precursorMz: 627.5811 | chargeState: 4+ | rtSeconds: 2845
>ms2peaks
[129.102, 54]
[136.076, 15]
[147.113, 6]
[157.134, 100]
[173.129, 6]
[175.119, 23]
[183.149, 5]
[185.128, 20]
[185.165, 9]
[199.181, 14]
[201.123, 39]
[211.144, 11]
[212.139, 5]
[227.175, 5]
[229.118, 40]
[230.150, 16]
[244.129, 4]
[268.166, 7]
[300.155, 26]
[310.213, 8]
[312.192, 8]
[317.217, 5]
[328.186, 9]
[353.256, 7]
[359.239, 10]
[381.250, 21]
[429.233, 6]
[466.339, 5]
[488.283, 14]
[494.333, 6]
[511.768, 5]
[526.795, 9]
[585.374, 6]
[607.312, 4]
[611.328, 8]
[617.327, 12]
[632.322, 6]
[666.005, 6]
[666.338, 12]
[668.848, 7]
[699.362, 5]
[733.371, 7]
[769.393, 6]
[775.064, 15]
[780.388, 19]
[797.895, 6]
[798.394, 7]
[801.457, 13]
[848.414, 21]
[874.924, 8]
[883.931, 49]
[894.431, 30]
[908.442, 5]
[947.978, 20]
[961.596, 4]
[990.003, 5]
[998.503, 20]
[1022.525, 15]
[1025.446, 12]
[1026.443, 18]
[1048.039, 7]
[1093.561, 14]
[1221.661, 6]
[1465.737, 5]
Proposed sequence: AIDLVTKATEEDKAKNYEEALR
Match confidence: 99%
PTMs: none
Formula: C108H179N29O39
Precursor error: +1.5 ppm
Bonds covered: 19 of 21
Protein: Vacuolar protein sorting-associated protein 4A (VPS4A, Q9UN37)
Order taken from the database: A1-I2, A20-L21
Fragment annotation: 157.134 a2, 883.931 y15^2, 229.118 internal ID, 201.123 internal VT, 894.431 y7, 300.155 b3, 175.119 y1, 848.414 y14^2, 947.978 y16^2, 998.503 y17^2, 185.128 b2, 780.388 y6, 230.150 internal TK, 136.076 immonium Y, 775.064 y20^3, 1022.525 y8, 1093.561 y9, 488.283 y4, 666.338 y17^3 M+1, 617.327 y5, 359.239 y3, 328.186 internal DLV, 611.328 y10^2, 874.924 y15-18^2, 798.394 y13^2 M+1, 1048.039 y18^2, 733.371 y12^2, 668.848 y11^2, 632.322 y16^3, 173.129 internal VT-28, 1221.661 y10, 429.233 internal DLVT, 797.895 y13^2, 666.005 y17^3, 511.768 y8^2, 699.362 b13-17^2, 1465.737 y12, 212.139 internal TK-18, 244.129 internal DK

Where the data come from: Sample source (organism): Homo sapiens. The sample: clinical group: histologically normal; time: fetal; material: ovary; extract: basic reversed-phase peptide fractionation; method: basic reversed-phase fractionation, LTQ Orbitrap Elite; fraction: 07. The protein sample was treated with trypsin for digestion. Fragment ions were generated by HCD.